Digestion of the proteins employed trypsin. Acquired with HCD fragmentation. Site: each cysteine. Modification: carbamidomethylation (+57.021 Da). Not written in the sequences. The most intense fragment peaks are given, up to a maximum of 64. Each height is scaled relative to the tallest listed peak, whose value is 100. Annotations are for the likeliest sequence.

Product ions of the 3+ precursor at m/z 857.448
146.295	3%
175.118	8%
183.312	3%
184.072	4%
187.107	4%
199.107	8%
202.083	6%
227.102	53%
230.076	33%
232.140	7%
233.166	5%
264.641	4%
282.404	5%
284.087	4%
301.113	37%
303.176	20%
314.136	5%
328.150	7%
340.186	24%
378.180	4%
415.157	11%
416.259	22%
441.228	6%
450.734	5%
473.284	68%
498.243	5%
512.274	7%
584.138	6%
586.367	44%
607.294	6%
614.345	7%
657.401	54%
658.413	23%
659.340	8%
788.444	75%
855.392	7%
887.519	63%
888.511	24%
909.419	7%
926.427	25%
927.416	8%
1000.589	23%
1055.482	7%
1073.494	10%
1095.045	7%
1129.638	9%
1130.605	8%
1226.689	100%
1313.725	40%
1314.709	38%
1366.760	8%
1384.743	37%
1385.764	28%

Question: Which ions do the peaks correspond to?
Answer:
175.12 y(1) +R
232.14 y(2) +G
303.18 y(3) +A
416.26 y(4) +L
473.28 y(5) +G
586.37 y(6) +L
657.40 y(7) +A
788.44 y(8) +M
887.52 y(9) +V
1000.59 y(10) +I
1129.64 y(11) +E
1226.69 y(12) +P
1313.73 y(13) +S
1384.74 y(14) +A
230.08 b(2) +ND
301.11 b(3) +A
415.16 b(4) +N
855.39 b(8)
926.43 b(9) +A
1073.49 b(10) +F
1366.76 y(14)-H2O
284.09 b(3)-NH3
1055.48 b(10)-H2O
202.08 a(2)
199.11 int. PE-CO
227.10 int. PE
314.14 int. SPE
328.15 int. PET
340.19 int. PEI
512.27 int. PETLA
659.34 int. PETLAF

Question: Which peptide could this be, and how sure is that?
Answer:
1. NDANPETLAFIASPEIVMALGLAGR, confident, 99%

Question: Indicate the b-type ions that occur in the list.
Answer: b2, b3, b4, b8, b9 and b10.

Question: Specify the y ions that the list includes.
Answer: y1, y2, y3, y4, y5, y6, y7, y8, y9, y10, y11, y12, y13 and y14.